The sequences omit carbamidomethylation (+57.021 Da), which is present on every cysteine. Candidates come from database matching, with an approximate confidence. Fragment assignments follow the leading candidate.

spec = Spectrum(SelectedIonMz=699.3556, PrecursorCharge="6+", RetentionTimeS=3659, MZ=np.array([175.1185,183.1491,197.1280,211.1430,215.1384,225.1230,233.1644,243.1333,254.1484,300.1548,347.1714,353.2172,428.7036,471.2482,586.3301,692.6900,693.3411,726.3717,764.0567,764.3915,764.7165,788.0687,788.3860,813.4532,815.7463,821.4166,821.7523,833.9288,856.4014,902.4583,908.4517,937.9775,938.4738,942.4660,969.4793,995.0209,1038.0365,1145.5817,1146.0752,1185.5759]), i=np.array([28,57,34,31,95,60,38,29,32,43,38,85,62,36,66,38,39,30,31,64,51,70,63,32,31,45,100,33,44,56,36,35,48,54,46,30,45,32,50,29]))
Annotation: {"y1": 175.1185, "a2": 215.1384, "b2-H2O": 225.1230, "b2": 243.1333, "int. GVP": 254.1484, "b3": 300.1548, "int. PIVMHD": 693.3411, "y19+++": 764.0567, "y19+++ isotope": 764.3915, "y21+++": 821.4166, "y21+++ isotope": 821.7523, "y13++": 833.9288, "y14++": 902.4583, "y24+++": 908.4517, "y15++": 937.9775, "y15++ isotope": 938.4738, "b18-H2O++": 942.4660, "y17++": 1038.0365, "y19++": 1145.5817, "y19++ isotope": 1146.0752}
Interpretation: ELGVPIVMHDYLTGGFTANTSLAHYCRDNGLLLHIHR, probability 90%
Elemental formula: C186H288N54O53S2; Calculated mass: 4190.0942 Da; Mass error: -1.0 ppm; Bond coverage: 10 of 36; From protein: Ribulose bisphosphate carboxylase large chain (rbcL, Q3C1J4); Residues: 259-295; Order taken from the database: E1-L2, V4-T13, G14-F16, T17-A18, N19-T20, S21-L22, Y25-H36

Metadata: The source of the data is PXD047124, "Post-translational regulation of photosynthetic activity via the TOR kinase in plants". The sample was sourced from Nicotiana benthamiana. Experimental condition: material: leaf; treatment: vehicle (DMSO). Digestion was done with trypsin. Fragmentation was carried out by HCD, with Q Exactive as the instrument.